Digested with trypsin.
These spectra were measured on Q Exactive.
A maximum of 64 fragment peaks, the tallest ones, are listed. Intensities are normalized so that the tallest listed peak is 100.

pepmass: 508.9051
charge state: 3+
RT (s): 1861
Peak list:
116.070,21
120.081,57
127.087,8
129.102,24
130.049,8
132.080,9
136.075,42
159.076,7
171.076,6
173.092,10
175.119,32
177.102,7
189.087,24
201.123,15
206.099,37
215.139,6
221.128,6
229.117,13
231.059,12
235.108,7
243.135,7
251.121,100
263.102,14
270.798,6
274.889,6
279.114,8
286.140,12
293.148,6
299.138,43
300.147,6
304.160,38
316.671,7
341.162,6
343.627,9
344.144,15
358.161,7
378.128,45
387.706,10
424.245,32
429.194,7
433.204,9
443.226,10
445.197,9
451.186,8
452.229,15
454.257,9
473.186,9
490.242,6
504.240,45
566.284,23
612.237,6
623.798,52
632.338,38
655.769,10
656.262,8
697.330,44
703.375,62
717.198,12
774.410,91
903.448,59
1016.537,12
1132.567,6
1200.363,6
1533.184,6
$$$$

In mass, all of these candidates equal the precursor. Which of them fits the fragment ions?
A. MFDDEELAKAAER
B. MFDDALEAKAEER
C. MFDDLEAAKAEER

Candidate C. b and y ions matched: 7 for A, 12 for B and 16 for C.

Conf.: 99%
Peak identities: 120.081 Imm-F, 175.119 y1, 201.123 DL-CO internal, 215.139 LE-CO internal, 229.117 DL internal, 231.059 DD internal, 235.108 FD-CO internal, 243.135 LE internal, 251.121 a2, 263.102 FD internal, 279.114 b2, 304.160 y2, 316.671 y5^2, 344.144 DDL internal, 358.161 DLE internal, 378.128 FDD internal, 387.706 y7^2, 429.194 DLEA internal, 433.204 y3, 443.226 y8-H2O^2, 452.229 y8^2, 473.186 DDLE internal, 504.240 y4, 566.284 y10^2, 623.798 y11^2, 632.338 y5, 697.330 y12^2, 703.375 y6, 774.410 y7, 903.448 y8, 1016.537 y9